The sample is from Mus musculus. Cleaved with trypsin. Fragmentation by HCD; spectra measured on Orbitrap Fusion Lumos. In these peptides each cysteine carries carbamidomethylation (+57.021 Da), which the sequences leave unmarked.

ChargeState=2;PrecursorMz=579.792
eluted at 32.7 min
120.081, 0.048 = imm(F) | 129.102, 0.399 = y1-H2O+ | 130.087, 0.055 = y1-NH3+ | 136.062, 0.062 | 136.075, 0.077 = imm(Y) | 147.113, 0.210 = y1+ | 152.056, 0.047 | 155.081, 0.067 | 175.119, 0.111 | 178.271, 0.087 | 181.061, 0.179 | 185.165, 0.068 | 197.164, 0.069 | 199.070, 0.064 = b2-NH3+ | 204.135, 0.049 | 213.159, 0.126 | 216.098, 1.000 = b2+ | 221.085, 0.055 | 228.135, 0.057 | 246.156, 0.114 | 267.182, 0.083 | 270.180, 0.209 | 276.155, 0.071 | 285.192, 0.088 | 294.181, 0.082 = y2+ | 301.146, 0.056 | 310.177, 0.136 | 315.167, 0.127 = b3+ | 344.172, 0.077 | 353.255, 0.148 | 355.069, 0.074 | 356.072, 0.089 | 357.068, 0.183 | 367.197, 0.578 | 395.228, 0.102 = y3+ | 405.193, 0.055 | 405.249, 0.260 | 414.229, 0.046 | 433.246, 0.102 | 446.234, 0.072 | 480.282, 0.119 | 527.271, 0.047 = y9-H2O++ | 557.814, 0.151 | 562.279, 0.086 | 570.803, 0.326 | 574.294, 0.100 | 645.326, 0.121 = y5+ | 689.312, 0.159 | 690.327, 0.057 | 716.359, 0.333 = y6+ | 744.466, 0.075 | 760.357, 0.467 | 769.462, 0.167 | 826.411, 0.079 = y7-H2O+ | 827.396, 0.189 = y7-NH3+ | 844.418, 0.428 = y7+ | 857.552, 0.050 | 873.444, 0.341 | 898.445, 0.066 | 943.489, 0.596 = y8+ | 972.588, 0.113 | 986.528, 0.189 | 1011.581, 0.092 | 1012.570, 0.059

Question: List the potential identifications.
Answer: SQVQASYTFK - confident, 99%